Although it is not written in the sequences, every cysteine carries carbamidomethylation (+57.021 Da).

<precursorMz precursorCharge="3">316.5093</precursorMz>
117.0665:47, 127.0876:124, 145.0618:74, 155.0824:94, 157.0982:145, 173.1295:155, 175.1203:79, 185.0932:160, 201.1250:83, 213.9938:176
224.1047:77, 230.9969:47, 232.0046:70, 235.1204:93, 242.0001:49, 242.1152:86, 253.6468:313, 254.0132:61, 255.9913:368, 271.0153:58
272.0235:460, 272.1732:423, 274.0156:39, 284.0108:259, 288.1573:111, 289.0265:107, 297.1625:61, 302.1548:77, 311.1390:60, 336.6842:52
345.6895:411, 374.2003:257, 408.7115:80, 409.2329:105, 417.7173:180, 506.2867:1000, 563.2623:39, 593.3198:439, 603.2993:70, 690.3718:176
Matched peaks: 175.1203 (y1 +R), 272.1732 (y2 +P), 409.2329 (y3 +H), 506.2867 (y4 +P), 253.6468 (y4++), 593.3198 (y5 +S), 297.1625 (y5++), 690.3718 (y6 +P), 345.6895 (y6++), 374.2003 (y7++ +G), 417.7173 (y8++ +S), 201.1250 (b2 +IS), 288.1573 (y5-H2O++), 336.6842 (y6-H2O++), 408.7115 (y8-H2O++), 173.1295 (a2), 117.0665 (SG-CO internal), 127.0876 (GP-CO internal), 145.0618 (SG internal), 155.0824 (GP internal), 157.0982 (PS-CO internal), 185.0932 (PS internal), 224.1047 (SGP-H2O internal), 235.1204 (PH internal), 242.1152 (SGP internal)
Putative peptide: ISGPSPHPR (confident, 99%)
Chemical formula: C41H66N14O12 | Precursor mass error: +8.0 ppm | Cleavages seen: 8 of 8 | Protein's organism: Homo sapiens

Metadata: Sample source (organism): Homo sapiens. MS/MS fragmentation: HCD.